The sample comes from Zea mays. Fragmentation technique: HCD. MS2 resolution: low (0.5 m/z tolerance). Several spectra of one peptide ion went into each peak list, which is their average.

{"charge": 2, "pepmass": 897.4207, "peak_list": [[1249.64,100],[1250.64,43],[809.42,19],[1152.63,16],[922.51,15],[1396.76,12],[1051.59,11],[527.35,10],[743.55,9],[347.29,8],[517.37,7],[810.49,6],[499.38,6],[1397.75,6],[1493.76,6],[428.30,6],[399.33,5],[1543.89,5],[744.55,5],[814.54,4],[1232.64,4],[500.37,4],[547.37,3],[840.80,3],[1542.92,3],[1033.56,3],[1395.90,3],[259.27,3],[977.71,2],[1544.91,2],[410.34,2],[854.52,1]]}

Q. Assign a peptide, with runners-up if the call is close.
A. VGSGPFPTELFGEEGDR (99%)

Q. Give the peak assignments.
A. 1249.64 [y11]; 1250.64 [y11 isotope]; 809.42 [y7]; 1152.63 [y10]; 922.51 [y8]; 1396.76 [y12]; 1051.59 [y9]; 527.35 [b6-H2O]; 743.55 [b8]; 347.29 [y3]; 517.37 [a6]; 810.49 [y7 isotope]; 1397.75 [y12 isotope]; 1493.76 [y13]; 744.55 [b8 isotope]; 1232.64 [y11-NH3]; 1033.56 [y9-H2O]; 854.52 [b9-H2O]

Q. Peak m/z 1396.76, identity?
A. Identity of m/z 1396.76: y12 - the last 12 residues (FPTELFGEEGDR), charge 1+.